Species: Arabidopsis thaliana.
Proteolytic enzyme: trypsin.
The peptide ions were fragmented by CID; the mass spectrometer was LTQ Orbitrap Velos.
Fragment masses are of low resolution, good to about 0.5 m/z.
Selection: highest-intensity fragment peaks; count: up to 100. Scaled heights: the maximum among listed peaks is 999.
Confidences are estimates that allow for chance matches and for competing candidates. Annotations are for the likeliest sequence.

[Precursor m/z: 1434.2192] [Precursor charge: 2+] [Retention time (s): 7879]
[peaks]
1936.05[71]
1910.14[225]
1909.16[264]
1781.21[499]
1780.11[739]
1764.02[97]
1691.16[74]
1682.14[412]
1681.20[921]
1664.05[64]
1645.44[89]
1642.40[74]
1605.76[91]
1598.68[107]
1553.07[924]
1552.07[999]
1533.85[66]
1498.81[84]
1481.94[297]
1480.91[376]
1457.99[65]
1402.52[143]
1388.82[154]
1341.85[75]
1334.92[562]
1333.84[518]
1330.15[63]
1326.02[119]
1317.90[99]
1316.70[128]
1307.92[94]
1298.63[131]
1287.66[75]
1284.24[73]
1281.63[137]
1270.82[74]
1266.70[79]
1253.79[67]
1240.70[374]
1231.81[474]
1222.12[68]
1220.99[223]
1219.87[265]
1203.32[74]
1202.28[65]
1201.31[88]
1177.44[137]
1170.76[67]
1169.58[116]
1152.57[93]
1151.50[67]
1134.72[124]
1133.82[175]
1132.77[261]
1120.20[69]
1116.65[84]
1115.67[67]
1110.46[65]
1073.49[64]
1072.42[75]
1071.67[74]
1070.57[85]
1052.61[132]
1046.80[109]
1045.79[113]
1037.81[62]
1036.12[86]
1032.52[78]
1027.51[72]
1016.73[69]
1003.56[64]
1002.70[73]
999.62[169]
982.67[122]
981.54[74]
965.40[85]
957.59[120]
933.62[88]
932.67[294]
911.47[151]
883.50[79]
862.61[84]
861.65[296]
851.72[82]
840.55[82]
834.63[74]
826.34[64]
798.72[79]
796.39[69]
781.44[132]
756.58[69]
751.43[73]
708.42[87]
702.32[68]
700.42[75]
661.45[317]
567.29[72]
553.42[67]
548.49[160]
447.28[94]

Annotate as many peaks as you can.
y4 at 447.28, y5 +T at 548.49, y6 +I at 661.45, y8 +SL at 861.65, y9 +A at 932.67, y10 +L at 1045.79, y11 +S at 1132.77, y12 +S at 1219.87, y13 +N at 1333.84, y14 +F at 1480.91, y15 +A at 1552.07, y16 +E at 1681.20, y17 +V at 1780.11, y18 +E at 1909.16, b12 at 1316.70, b18 at 1936.05, y7-H2O at 756.58, y11-NH3 at 1115.67, y16-NH3 at 1664.05, b8-H2O at 840.55, b10-H2O at 1070.57, b11-H2O at 1169.58, b12-H2O at 1298.63, y8 M+1 at 862.61, y9 M+1 at 933.62, y11 M+1 at 1133.82, y12 M+1 at 1220.99, y14 M+1 at 1481.94, y15 M+1 at 1553.07, y16 M+1 at 1682.14, y17 M+1 at 1781.21, y18 M+1 at 1910.14

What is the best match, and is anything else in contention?
LSTSPEENTEVEAFNSSLASLITSVNK - firm

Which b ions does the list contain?
b12 and b18.